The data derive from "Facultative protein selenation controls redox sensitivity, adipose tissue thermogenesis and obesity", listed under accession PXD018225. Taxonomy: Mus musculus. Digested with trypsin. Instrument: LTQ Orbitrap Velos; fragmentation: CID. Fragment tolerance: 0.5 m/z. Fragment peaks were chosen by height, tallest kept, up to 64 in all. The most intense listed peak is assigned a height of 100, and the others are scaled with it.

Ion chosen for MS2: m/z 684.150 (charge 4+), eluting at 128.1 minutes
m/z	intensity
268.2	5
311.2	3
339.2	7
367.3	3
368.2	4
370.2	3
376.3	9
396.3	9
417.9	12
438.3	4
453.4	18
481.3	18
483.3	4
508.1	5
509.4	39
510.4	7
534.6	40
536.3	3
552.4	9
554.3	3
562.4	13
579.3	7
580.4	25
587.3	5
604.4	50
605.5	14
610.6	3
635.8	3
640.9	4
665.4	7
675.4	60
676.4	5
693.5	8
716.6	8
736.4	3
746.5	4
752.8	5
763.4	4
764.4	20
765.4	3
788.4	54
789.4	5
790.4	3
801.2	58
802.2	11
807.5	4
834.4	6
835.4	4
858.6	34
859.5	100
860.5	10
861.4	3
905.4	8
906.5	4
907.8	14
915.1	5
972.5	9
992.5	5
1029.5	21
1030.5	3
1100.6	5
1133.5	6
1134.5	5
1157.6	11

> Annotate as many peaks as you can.
801.2 y10 2+, 534.6 y10 3+, 858.6 y11 2+, 453.4 b7 2+, 417.9 b6 2+, 376.3 y1, 905.4 b7, 1133.5 b9, 834.4 b6, 915.1 y12 2+, 752.8 y9 2+, 1134.5 b9 isotope, 587.3 y3, 763.4 b5, 906.5 b7 isotope, 835.4 b6 isotope

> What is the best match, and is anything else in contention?
(+229.16)-LSDFAAALDPPLFMAK(+229.16)PNK(+229.16)
Chance of being right: 0.99

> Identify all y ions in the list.
y1, y3, y9, y10, y11 and y12.

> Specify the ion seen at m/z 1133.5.
m/z 1133.5 is due to b9, that is, the first 9 residues (LSDFAAALD), charge 1+.

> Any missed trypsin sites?
The peptide contains none.

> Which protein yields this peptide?
Sodium channel protein type 7 subunit alpha (Scn7a, B1AYL1), residues 1538 to 1556.